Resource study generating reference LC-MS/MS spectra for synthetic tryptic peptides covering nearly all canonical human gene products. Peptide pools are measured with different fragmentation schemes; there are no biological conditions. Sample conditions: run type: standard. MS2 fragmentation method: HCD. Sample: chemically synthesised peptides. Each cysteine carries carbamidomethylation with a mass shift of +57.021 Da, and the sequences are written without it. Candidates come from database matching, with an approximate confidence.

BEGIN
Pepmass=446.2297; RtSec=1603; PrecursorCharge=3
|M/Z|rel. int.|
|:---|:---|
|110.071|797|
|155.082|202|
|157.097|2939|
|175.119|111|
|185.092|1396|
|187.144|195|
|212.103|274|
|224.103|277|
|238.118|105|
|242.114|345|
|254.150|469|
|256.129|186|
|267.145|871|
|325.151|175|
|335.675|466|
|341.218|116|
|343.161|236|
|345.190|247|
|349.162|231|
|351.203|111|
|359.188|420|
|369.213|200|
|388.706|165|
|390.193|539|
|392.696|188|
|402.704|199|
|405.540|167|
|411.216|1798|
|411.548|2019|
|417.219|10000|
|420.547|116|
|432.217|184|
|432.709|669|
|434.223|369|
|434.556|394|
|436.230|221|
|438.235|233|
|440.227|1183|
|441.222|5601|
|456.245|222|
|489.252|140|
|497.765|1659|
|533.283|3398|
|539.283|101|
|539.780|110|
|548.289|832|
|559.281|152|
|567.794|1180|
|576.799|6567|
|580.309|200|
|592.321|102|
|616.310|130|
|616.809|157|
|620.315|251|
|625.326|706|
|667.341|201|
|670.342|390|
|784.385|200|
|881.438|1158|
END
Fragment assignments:
| m/z | ion |
|---|---|
| 175.119 | y1 +R |
| 436.230 | y3 +NF |
| 533.283 | y4 +P |
| 267.145 | y4^2 |
| 670.342 | y5 +H |
| 335.675 | y5^2 |
| 784.385 | y6 +N |
| 392.696 | y6^2 |
| 881.438 | y7 +P |
| 441.222 | y7^2 |
| 497.765 | y8^2 +L |
| 548.289 | y9^2 +T |
| 576.799 | y10^2 +G |
| 625.326 | y11^2 +P |
| 417.219 | y11^3 |
| 185.092 | b2 +SP |
| 242.114 | b3 +G |
| 343.161 | b4 +T |
| 456.245 | b5 +L |
| 667.341 | b7 +PN |
| 402.704 | b8^2 +H |
| 432.709 | y7-NH3^2 |
| 489.252 | y8-NH3^2 |
| 539.283 | y9-H2O^2 |
| 539.780 | y9-NH3^2 |
| 567.794 | y10-H2O^2 |
| 616.809 | y11-NH3^2 |
| 224.103 | b3-H2O |
| 325.151 | b4-H2O |
| 438.235 | b5-H2O |
| 157.097 | a2 |
| 440.227 | precursor-H2O^3 |
| 155.082 | internal-PG |
| 212.103 | internal-PN |
| 238.118 | internal-PGT-H2O |
| 256.129 | internal-PGT |
| 349.162 | internal-PNH |
| 369.213 | internal-PGTL |
| 580.309 | internal-PGTLPN |
| 110.071 | imm(H) |
Likeliest peptide: SPGTLPNHPNFR [very high]
Calculated monoisotopic mass: 1335.6684 Da | Mass error: -0.8 ppm | Backbone bonds with an ion: 10 of 11